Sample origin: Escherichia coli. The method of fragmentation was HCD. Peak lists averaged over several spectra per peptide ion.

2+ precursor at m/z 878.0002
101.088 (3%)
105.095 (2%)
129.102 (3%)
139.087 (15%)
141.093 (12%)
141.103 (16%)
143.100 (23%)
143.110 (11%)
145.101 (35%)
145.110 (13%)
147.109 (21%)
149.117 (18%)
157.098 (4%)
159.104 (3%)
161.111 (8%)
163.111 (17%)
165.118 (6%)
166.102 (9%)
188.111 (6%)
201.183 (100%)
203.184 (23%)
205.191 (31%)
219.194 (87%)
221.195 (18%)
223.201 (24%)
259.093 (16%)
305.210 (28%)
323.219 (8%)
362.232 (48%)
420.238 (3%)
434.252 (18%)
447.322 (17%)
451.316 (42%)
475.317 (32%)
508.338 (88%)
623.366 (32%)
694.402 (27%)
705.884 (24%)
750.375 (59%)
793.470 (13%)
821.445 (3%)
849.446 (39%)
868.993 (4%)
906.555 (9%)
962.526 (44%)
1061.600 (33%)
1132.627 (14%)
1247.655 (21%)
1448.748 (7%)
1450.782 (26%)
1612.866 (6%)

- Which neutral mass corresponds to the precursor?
  1753.986 Da = 2 × (m/z − 1.00728).

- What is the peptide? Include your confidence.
  (itraq8)-GIC(cam)DVLVAN(deam)GK(itraq8)
Reliability: 99%

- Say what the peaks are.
  y1+ = 451.316 | y2+ = 508.338 | y3+ = 623.366 | y4+ = 694.402 | y5+ = 793.470 | y6+ = 906.555 | b1+ = 362.232 | b2+ = 475.317 | b4+ = 750.375 | b5+ = 849.446 | b6+ = 962.526 | b7+ = 1061.600 | b8+ = 1132.627 | b9+ = 1247.655 | a2+ = 447.322 | a5+ = 821.445 | parent-H2O++ = 868.993 | cleaved tag = 305.210

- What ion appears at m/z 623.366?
  The peak at m/z 623.366 comes from y3+, that is, the last 3 residues (NGK), charge 1+.

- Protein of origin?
  Isoaspartyl dipeptidase (iadA, P39377), residues 24 to 34.

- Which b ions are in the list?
  b1, b2, b4, b5, b6, b7, b8 and b9.